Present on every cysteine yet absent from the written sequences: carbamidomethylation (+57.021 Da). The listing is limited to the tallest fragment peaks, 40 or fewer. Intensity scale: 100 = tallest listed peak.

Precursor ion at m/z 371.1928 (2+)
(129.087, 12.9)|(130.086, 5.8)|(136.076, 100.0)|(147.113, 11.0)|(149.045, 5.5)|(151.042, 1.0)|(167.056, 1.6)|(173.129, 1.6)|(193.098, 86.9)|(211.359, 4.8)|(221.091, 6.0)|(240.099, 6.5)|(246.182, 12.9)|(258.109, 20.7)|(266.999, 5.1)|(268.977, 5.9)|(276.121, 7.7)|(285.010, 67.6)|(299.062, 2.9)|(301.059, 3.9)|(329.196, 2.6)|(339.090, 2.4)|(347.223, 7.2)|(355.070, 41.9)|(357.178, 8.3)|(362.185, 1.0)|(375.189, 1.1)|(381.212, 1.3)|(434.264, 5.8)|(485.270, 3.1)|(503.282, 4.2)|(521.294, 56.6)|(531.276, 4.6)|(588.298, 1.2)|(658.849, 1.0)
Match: GYSSTVK, 99%
Chemical formula: C32H52N8O12; Precursor mass error: +0.8 ppm; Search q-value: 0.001; Organism: Brucella abortus; Observed mass: 740.371 Da; Residues whose order the peaks leave open: G1-Y2
Fragment matches:
147.113 y1
246.182 y2
347.223 y3
434.264 y4
521.294 y5
221.091 b2
130.086 y1-NH3
503.282 y5-H2O
193.098 a2
362.185 precursor-H2O^2+
258.109 internal SST-H2O
276.121 internal SST
375.189 internal SSTV
136.076 Imm-Y

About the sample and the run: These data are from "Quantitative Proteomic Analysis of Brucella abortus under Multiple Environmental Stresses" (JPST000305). Organism(s): Brucella abortus. Cells were washed, sonicated in lysis buffer, then proteins were reduced, alkylated and trypsin-digested in solution. Nano-LC C18, 195 min gradient, Q Exactive HF, data-dependent top-15 HCD, label-free quantification with Proteome Discoverer/SEQUEST. Conditions of this sample: strain: 104-M; material: cells. The protease used was trypsin.